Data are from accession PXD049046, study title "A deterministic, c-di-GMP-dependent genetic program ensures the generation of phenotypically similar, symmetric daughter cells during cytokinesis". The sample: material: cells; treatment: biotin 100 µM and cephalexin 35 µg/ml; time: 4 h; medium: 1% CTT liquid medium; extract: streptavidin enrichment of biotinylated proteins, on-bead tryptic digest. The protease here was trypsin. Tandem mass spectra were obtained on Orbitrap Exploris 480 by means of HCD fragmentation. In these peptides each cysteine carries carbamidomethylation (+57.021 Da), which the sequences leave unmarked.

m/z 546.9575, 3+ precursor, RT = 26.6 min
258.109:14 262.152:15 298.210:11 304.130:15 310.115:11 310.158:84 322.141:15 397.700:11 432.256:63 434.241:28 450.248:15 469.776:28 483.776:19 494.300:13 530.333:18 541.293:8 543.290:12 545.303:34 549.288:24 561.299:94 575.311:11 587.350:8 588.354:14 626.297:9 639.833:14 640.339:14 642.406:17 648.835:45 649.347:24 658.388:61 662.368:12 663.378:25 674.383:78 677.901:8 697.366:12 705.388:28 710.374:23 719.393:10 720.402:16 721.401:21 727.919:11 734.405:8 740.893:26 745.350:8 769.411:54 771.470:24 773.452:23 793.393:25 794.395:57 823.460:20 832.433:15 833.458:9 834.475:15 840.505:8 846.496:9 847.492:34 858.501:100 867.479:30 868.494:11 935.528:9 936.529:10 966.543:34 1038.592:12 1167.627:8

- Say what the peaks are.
  y4 (494.300), y6 (710.374), y7 (823.460), y9 (1038.592), y10 (1167.627), y11^2 (648.835), y12^2 (705.388), y13^2 (740.893), y14^2 (769.411), y10-H2O^2 (575.311), y11-H2O^2 (639.833), p-NH3^3 (541.293), y11-H2O^2 isotope (640.339)

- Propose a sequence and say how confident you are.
  * TGAIEESKLTDFLSK, very strong

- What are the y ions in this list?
  y4, y6, y7, y9, y10, y11, y12, y13 and y14.